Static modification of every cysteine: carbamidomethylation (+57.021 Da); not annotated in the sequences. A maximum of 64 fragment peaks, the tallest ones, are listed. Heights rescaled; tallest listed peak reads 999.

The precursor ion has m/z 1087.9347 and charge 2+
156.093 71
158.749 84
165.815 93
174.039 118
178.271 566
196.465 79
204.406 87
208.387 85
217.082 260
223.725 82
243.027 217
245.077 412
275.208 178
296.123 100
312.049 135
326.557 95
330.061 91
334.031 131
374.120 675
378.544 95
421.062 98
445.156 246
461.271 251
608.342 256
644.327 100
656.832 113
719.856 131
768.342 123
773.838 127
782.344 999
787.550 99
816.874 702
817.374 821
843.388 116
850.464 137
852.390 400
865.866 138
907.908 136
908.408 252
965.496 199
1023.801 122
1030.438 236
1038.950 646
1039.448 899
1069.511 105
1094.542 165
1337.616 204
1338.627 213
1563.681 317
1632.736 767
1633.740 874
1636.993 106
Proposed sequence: DEEAPS[+79.9663]ENEEDELFGEKK (prob. 99%)
Elemental formula: C87H132N21O42P
Monoisotopic mass: 2173.8576 Da
Precursor mass error: -1.3 ppm
Intensity explained: 64%
Bond coverage: 11 of 17
Peaks accounted for: 217.082 = a2, 245.077 = b2, 275.208 = y2, 374.120 = b3, 445.156 = b4, 461.271 = y4, 608.342 = y5, 768.342 = y13-98^2, 816.874 = y14-98^2, 817.374 = y14-98^2 M+1, 850.464 = y7, 852.390 = y15-98^2, 865.866 = y14^2, 965.496 = y8, 1030.438 = y17^2, 1038.950 = precursor-98^2, 1039.448 = precursor-98^2 M+1, 1094.542 = y9, 1337.616 = y11, 1338.627 = y11 M+1, 1632.736 = y14-98, 1633.740 = y14-98 M+1

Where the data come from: The study covers Saccharomyces cerevisiae and Homo sapiens. The study asks how TORC1 controls dormant ribosomes held by the preservation factor Stm1 under rapamycin or nitrogen starvation, and whether TORC1 phosphorylates Stm1 on re-feeding; the mammalian ortholog SERBP1 is also studied. Sample details: extract: phosphopeptides (Fe(III)-IMAC enrichment). The peptides were measured on Orbitrap Fusion Lumos.